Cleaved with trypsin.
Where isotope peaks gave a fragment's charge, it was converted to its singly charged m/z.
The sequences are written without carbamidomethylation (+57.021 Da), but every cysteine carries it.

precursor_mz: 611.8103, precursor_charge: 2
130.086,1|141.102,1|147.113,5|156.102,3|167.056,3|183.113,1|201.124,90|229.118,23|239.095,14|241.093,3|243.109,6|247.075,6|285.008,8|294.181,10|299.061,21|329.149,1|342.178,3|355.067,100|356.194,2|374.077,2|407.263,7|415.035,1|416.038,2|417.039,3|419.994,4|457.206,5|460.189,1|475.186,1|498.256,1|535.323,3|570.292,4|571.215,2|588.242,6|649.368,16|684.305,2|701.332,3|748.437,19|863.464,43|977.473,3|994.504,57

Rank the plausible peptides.
DIMDVNQIFK, probability 0.99

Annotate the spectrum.
130.086 -> y1-NH3+, 147.113 -> y1+, 201.124 -> a2+, 229.118 -> b2+, 243.109 -> int(NQ), 247.075 -> int(MD), 294.181 -> y2+, 342.178 -> int(VNQ), 356.194 -> int(NQI), 407.263 -> y3+, 457.206 -> int(DVNQ), 460.189 -> int(MDVN), 475.186 -> b4+, 535.323 -> y4+, 649.368 -> y5+, 748.437 -> y6+, 863.464 -> y7+, 977.473 -> y8-NH3+, 994.504 -> y8+

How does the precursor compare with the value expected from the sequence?
Error -0.3 ppm vs. calculated m/z 611.8105.